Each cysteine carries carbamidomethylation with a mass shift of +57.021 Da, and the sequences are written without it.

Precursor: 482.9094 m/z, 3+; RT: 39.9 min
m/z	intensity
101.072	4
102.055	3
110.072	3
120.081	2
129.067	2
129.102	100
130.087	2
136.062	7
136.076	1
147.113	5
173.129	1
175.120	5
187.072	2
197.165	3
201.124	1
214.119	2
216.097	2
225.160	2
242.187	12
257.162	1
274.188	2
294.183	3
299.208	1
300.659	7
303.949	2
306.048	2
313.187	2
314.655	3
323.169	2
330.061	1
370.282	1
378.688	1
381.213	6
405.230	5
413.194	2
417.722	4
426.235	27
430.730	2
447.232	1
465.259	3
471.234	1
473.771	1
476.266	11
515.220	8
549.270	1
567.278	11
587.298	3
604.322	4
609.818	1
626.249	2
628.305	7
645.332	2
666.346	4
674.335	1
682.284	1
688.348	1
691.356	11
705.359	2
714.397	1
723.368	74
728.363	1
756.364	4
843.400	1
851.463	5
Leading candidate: GERGDLQSQAMVR [99%]
Chemical formula: C57H99N21O21S | Calculated monoisotopic mass: 1445.7045 Da | Precursor error: +1.3 ppm | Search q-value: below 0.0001 | From protein: Collagen alpha-1(XIV) chain (Col14a1, Q80X19) | Location: 1606-1618 | Species: Mus musculus | Precursor neutral mass: 1445.706 Da
Identified fragments: y1 175.120, y2 274.188, y3 405.230, y4 476.266, y5 604.322, y6 691.356, b2 187.072, b5 515.220, b6 628.305, b6(2+) 314.655, b7 756.364, b7(2+) 378.688, b8 843.400, y2-NH3 257.162, y5-NH3 587.298, y6-NH3 674.335, b8-H2O(2+) 413.194, immonium Q 101.072, immonium E 102.055

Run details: Sampled organism(s): Mus musculus. Recorded for this sample: genotype: wild type; health: healthy. The digest was prepared with trypsin. Mass spectrometer Q Exactive HF-X, fragmentation HCD.